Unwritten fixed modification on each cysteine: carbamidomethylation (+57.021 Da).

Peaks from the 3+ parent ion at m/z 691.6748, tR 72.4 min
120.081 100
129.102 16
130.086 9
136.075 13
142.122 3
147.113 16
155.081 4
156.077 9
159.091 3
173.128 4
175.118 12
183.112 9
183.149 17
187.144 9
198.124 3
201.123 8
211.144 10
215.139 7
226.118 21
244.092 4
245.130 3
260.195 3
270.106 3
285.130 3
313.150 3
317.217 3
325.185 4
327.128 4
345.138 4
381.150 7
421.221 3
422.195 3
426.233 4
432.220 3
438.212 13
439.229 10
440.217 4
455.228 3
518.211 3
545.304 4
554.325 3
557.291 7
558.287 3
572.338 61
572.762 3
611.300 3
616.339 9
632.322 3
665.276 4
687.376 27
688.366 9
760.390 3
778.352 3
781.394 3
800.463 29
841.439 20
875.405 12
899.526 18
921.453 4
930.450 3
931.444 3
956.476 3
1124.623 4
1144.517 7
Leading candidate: [Gln->pyro-Glu]-QVFPLFHHQDPGDPGTGIK 0.99
Modified residues: cyclisation to pyroglutamate on the N-terminus
Elemental formula: C96H137N25O27
Calculated monoisotopic mass: 2072.0116 Da
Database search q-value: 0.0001
Source protein: Nonsense-mediated mRNA decay factor SMG8 (Smg8, Q8VE18)
Position in protein: 75-93
Neutral mass: 2072.003 Da
Order not shown by the fragments: Q1-P4, L5-H7, H8-Q9, P11-G12, P14-T16
What each peak is:
ion	m/z
y1	147.113
y2	260.195
y3	317.217
y6	572.338
y7	687.376
y9	841.439
y9^2	421.221
y10	956.476
y12^2	611.300
b4	455.228
y1-H2O	129.102
y1-NH3	130.086
y4-NH3^2	201.123
y6-H2O	554.325
a2	183.112
int PG	155.081
int PL-CO	183.149
int PL	211.144
int QD	244.092
int FP	245.130
int DPG	270.106
int PGTG	313.150
int GDPG	327.128
int HQD	381.150
int FHH	422.195
int PGTGI	426.233
int HHQD	518.211
int PLFHHQ	760.390
F immonium	120.081

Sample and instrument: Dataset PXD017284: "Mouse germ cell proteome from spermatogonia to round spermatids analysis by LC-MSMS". The sample was taken from Mus musculus. Recorded for this sample: material: male germ cells; fraction: fraction 3. Digestion protease: trypsin. Which instrument and fragmentation? Q Exactive HF and HCD.